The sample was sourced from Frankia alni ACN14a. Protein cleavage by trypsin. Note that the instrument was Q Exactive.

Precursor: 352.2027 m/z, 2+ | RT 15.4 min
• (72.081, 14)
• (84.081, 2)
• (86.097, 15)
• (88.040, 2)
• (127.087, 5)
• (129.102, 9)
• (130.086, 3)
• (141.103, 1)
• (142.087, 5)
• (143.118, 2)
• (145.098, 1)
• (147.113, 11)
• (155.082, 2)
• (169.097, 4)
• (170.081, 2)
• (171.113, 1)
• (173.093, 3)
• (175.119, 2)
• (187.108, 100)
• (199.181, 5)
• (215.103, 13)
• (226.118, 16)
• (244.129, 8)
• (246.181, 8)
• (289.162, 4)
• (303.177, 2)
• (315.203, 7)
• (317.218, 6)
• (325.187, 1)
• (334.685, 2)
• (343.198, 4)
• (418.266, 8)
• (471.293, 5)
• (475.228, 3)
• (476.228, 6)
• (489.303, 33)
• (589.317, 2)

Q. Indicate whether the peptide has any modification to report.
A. Modifications to report: none.

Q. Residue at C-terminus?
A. K = lysine.

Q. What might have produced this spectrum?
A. DVATAVK (99%)

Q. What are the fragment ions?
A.
  187.108 a2
  489.303 y5
  226.118 internal ATA-18
  72.081 imm V
  215.103 b2
  147.113 y1
  129.102 y1-18
  246.181 y2
  244.129 internal ATA
  418.266 y4
  317.218 y3
  471.293 y5-18
  343.198 parent-18^2
  130.086 y1-17
  173.093 internal AT
  84.081 imm K-17
  143.118 internal VA-28
  155.082 internal AT-18
  88.040 a1
  145.098 internal AT-28
  171.113 internal VA